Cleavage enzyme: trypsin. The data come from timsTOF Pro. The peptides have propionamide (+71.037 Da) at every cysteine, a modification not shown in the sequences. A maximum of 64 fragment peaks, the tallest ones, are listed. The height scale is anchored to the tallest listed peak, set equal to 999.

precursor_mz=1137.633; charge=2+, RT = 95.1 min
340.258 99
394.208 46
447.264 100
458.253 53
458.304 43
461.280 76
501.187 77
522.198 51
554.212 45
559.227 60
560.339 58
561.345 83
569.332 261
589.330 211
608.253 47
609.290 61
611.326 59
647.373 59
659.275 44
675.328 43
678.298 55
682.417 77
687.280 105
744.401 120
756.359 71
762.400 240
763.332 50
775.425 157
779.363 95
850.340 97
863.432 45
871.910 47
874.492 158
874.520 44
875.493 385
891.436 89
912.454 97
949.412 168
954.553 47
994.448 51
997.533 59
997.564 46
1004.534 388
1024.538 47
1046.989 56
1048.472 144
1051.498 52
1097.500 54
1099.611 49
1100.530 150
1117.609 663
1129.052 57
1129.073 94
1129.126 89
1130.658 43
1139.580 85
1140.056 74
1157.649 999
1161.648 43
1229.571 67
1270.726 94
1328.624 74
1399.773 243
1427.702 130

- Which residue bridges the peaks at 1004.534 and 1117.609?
  Subtraction gives 113.075, which matches the residue mass of leucine or isoleucine (L/I) (113.084).

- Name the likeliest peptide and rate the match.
  LLLGYSDIEIPSVVSVQSVQK (99%)

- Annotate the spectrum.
  461.280 y4 | 589.330 y5 | 775.425 y7 | 874.492 y8 | 1157.649 y11 | 1270.726 y12 | 1399.773 y13 | 1024.538 y19²⁺ | 340.258 b3 | 560.339 b5 | 647.373 b6 | 762.400 b7 | 875.493 b8 | 1004.534 b9 | 1117.609 b10 | 744.401 b7-H2O | 1099.611 b10-H2O | 1129.126 parent-NH3²⁺